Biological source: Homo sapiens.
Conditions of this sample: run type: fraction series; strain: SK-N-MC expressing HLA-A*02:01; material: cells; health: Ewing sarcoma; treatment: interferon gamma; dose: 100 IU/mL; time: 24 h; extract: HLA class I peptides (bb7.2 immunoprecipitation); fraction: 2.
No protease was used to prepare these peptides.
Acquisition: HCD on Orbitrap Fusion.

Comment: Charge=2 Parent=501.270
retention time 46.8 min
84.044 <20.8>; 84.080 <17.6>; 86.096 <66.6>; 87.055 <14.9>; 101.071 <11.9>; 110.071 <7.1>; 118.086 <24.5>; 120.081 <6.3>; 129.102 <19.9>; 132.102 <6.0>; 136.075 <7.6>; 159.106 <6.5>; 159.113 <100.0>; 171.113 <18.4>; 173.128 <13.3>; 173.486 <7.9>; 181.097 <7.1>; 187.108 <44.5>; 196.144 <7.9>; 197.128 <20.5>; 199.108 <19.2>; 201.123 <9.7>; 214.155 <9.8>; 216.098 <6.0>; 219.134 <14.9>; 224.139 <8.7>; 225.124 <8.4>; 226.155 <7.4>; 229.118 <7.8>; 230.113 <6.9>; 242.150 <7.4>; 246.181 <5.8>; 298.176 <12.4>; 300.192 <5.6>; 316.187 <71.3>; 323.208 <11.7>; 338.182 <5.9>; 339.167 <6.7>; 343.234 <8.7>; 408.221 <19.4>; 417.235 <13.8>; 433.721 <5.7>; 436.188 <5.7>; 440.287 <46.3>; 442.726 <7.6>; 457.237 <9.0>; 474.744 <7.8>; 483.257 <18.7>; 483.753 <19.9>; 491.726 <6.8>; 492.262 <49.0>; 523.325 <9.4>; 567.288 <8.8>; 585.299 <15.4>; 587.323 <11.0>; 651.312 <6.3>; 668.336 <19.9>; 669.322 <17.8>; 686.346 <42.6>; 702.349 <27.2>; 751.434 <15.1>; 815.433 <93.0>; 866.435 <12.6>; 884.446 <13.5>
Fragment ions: 118.086 -> y1 +V, 246.181 -> y2 +K, 343.234 -> y3 +P, 440.287 -> y4 +P, 587.323 -> y5 +M[Oxidation], 702.349 -> y6 +D, 815.433 -> y7 +I, 408.221 -> y7++, 187.108 -> b2 +SV, 300.192 -> b3 +I, 884.446 -> b8, 442.726 -> b8++, 523.325 -> y5-CH4SO, 751.434 -> y7-CH4SO, 866.435 -> b8-H2O, 433.721 -> b8-H2O++, 159.113 -> a2, 492.262 -> precursor-H2O++, 201.123 -> int. ID-CO, 226.155 -> int. PK, 229.118 -> int. ID, 323.208 -> int. PPK, 84.080 -> imm. K-NH3, 86.096 -> imm. L/I
Likeliest peptide: SVIDM[Oxidation]PPKV
ID confidence: very high, 99%
Competing matches: none found
Mods: oxidation on M5
Formula: C44H76N10O14S
Bonds covered: 7 of 8
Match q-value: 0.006
Protein: Rho GTPase-activating protein 32 (ARHGAP32, A7KAX9)
Species: Homo sapiens
Precursor neutral mass: 1000.525 Da